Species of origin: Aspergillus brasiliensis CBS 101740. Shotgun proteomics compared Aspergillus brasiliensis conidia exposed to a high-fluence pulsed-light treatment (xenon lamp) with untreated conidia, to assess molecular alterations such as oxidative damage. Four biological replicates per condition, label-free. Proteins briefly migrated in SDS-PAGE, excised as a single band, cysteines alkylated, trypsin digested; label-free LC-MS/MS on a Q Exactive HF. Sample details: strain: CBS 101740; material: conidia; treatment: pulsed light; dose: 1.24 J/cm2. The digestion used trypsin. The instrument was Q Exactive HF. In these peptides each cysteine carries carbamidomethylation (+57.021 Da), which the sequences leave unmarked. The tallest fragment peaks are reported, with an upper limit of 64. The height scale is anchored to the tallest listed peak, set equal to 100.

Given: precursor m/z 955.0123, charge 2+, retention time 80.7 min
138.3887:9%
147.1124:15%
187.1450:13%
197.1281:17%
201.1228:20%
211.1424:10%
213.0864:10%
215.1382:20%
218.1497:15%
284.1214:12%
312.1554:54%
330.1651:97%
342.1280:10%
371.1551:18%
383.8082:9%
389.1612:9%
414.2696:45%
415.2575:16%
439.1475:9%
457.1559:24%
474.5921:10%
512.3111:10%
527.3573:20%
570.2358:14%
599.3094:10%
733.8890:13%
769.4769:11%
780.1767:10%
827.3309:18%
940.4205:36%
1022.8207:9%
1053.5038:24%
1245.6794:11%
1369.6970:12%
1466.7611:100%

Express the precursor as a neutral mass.
The expression (m/z − 1.00728) × 2 evaluates to 1908.010 Da.

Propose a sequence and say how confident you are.
LTDIPDEDLQEILPVAK [99%]

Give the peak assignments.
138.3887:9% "n/a"
147.1124:15% "y1"
187.1450:13% "a2"
197.1281:17% "b2-H2O"
201.1228:20% "y2-NH3"
211.1424:10% "internal IP"
213.0864:10% "internal PD"
215.1382:20% "b2"
218.1497:15% "y2"
284.1214:12% "n/a"
312.1554:54% "b3-H2O"
330.1651:97% "b3"
342.1280:10% "internal PDE"
371.1551:18% "n/a"
383.8082:9% "n/a"
389.1612:9% "n/a"
414.2696:45% "y4"
415.2575:16% "n/a"
439.1475:9% "n/a"
457.1559:24% "internal PDED"
474.5921:10% "n/a"
512.3111:10% "n/a"
527.3573:20% "y5"
570.2358:14% "internal PDEDL"
599.3094:10% "n/a"
733.8890:13% "y13++"
769.4769:11% "y7"
780.1767:10% "n/a"
827.3309:18% "n/a"
940.4205:36% "n/a"
1022.8207:9% "n/a"
1053.5038:24% "n/a"
1245.6794:11% "n/a"
1369.6970:12% "n/a"
1466.7611:100% "y13"

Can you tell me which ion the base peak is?
m/z: 1466.7611 | Ion: y13 | Description: the last 13 residues (PDEDLQEILPVAK), charge 1+

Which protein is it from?
Adenosine 5'-monophosphoramidase HNT1 (ASPBRDRAFT_496018, A0A1L9UNM0), residues 52 to 68.

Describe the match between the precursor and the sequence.
Calculation gives m/z 955.0119, hence an error of +0.5 ppm.

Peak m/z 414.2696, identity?
The annotation at m/z 414.2696 is y4, which stands for the last 4 residues (PVAK), charge 1+.